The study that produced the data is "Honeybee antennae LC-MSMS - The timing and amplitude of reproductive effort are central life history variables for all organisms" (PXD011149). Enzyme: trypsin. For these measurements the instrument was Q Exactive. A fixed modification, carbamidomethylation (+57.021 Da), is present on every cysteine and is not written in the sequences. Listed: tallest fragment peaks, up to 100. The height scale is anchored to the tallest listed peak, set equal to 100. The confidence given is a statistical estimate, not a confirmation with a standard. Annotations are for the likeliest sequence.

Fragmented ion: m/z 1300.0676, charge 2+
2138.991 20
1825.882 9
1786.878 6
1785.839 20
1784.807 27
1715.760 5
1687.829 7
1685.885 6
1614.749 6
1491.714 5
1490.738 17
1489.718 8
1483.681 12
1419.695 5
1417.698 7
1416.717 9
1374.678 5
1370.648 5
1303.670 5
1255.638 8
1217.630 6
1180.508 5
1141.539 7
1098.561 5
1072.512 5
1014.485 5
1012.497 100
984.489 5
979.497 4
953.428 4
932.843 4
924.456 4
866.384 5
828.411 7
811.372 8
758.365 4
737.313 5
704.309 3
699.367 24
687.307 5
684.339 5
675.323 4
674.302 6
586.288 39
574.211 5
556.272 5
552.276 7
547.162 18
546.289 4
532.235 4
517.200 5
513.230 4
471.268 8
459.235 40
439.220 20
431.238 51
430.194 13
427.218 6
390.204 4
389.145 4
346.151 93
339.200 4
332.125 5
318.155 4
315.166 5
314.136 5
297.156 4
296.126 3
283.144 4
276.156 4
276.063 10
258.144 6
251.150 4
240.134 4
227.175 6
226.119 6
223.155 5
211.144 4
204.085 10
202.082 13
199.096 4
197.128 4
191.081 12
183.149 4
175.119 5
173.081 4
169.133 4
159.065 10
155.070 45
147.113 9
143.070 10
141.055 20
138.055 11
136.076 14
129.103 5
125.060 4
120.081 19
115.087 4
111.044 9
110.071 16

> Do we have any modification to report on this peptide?
No reportable modification.

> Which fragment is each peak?
1012.497 (y8); 586.288 (y4); 699.367 (y5); 439.220 (y3); 120.081 (immonium F); 136.076 (immonium Y); 430.194 (b4); 202.082 (b2); 1483.681 (y12); 147.113 (y1); 828.411 (y6); 1141.539 (y9); 427.218 (internal LEPS); 258.144 (y2-H2O); 1614.749 (y13); 1715.760 (y14); 129.103 (y1-H2O); 315.166 (b3); 314.136 (internal EPS); 390.204 (internal EIF); 276.156 (y2); 297.156 (b3-H2O); 296.126 (internal EPS-H2O)

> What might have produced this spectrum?
NSLDCFFTMNDLEPSEIFYEK (confident, 99%)